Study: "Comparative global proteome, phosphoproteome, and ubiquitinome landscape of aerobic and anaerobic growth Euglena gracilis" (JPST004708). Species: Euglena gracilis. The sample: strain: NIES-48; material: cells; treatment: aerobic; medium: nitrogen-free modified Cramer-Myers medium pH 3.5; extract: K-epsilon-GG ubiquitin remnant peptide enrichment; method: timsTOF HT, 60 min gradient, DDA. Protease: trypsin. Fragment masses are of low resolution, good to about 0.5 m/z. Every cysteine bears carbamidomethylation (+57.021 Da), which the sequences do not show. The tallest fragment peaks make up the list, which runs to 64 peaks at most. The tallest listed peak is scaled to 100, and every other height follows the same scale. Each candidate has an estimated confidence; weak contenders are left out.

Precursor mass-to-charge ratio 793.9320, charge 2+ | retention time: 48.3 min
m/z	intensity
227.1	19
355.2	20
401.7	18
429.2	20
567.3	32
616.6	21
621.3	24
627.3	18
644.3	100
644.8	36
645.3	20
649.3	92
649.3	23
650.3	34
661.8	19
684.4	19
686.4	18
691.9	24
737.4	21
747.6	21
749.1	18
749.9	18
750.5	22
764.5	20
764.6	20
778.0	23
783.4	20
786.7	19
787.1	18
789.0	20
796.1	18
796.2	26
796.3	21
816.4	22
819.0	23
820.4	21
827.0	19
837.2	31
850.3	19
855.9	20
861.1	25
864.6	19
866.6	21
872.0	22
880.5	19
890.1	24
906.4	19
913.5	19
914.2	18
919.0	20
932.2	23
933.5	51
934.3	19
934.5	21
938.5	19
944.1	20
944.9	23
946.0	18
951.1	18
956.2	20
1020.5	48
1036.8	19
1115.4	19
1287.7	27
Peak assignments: 649.3 is y5, 933.5 is y9, 1020.5 is y10 +S, 1287.7 is y13 +GPL, 644.3 is y13++, 567.3 is b5, 938.5 is b10, 934.3 is y9 isotope
Best match: WLGPLSGGAVPEYLK (confidence 90%)
Molecular formula: C76H115N17O20
Share of listed intensity explained: 25%
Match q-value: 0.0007
Measured neutral mass: 1585.849 Da
Order not fixed by the main ion series: W1-L2, G3-L5, G7-V10, P11-K15